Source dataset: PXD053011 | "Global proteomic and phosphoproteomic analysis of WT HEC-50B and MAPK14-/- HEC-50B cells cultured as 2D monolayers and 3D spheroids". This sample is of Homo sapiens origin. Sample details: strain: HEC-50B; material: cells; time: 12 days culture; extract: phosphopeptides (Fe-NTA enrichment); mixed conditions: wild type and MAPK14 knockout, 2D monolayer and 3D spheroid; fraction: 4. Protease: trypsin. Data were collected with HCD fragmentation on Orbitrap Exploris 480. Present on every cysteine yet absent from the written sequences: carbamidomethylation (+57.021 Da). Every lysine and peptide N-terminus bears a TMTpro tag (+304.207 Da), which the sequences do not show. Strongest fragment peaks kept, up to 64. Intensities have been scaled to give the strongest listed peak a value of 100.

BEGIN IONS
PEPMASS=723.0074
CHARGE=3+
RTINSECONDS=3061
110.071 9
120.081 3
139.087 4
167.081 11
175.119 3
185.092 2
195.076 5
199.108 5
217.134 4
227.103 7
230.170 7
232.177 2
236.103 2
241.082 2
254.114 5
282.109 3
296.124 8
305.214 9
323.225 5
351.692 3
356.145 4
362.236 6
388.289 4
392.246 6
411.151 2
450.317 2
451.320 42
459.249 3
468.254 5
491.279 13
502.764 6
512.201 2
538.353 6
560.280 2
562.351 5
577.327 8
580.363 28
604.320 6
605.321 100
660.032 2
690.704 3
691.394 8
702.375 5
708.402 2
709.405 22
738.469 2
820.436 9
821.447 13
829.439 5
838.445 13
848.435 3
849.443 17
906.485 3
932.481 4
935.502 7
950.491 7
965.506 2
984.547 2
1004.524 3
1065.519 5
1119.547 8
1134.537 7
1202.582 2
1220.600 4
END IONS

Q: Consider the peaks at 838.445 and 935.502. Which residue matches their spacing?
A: For a gap of 97.057, the match is proline (P), with residue mass 97.053.

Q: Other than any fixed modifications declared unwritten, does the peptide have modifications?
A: Yes: phosphorylation on S8.

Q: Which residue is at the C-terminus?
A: Lysine, K.

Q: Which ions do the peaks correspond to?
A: 605.321 -> b3, 451.320 -> y1, 580.363 -> y2, 709.405 -> y3, 849.443 -> b5, 821.447 -> a5, 491.279 -> b2, 838.445 -> y4, 305.214 -> whole tag, 820.436 -> y4-H2O, 691.394 -> y3-H2O, 1119.547 -> y7-H3PO4, 577.327 -> a3, 1134.537 -> b8-H3PO4, 227.103 -> internal PE, 950.491 -> b6, 935.502 -> y5, 362.236 -> b1, 502.764 -> y6-H3PO4^2, 562.351 -> y2-H2O, 468.254 -> y5^2, 702.375 -> b4, 199.108 -> internal PE-CO, 1065.519 -> b7, 1220.600 -> y8-H3PO4, 356.145 -> internal PEE, 932.481 -> b6-H2O, 1004.524 -> y6-H3PO4, 120.081 -> imm. F, 459.249 -> y5-H2O^2, 560.280 -> y7-H3PO4^2

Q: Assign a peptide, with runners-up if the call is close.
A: GENPFTDS[Phospho]PEEEK
Confidence: 99%

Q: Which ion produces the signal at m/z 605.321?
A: The annotation at m/z 605.321 is b3, which stands for the first 3 residues (GEN), charge 1+.

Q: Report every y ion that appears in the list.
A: y1, y2, y3, y4 and y5.

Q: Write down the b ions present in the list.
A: b1, b2, b3, b4, b5, b6 and b7.

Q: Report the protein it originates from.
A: A-kinase anchor protein 8-like (AKAP8L, Q9ULX6), residues 545 to 557.